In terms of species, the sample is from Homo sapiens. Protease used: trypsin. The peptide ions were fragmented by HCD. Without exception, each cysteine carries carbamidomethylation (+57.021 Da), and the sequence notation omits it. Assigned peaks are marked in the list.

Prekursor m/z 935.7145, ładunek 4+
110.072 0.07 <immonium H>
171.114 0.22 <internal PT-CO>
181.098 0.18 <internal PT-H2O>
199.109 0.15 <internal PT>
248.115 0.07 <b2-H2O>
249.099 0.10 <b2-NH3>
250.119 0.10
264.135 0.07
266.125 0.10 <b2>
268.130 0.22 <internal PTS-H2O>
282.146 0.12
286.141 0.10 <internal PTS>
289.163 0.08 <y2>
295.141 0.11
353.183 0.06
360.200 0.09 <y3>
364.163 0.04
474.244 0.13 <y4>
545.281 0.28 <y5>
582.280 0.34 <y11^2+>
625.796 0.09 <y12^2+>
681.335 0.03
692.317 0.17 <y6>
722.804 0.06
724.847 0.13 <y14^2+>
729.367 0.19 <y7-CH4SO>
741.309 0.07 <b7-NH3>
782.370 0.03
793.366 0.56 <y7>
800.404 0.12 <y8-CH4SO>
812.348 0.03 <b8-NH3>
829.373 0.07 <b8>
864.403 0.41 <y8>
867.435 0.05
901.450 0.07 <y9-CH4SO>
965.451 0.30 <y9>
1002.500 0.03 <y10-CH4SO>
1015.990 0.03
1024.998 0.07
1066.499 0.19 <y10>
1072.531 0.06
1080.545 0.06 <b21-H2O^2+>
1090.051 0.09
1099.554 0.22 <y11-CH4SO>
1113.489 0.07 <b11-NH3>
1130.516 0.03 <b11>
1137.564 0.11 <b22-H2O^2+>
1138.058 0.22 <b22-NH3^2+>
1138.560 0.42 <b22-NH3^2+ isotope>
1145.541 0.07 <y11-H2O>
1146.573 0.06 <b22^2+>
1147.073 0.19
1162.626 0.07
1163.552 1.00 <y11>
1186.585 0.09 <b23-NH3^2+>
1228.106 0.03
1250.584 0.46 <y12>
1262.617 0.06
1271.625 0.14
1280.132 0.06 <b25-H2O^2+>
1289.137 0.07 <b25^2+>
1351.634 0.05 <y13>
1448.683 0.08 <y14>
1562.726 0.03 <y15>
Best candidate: QHSNPGHAGPFPVVSVHNTTINPTSPTTATM[Oxidation]ANANR
How sure: good
Alternatives: none close
Chemical formula: C158H247N51O53S
Error: +9.8 ppm
Matched intensity: 84%
Backbone bonds with an ion: 17 of 35
Measured neutral mass: 3738.829 Da
Order taken from the database: Q1-H2, S3-A8, G9-F11, P12-I21, N35-R36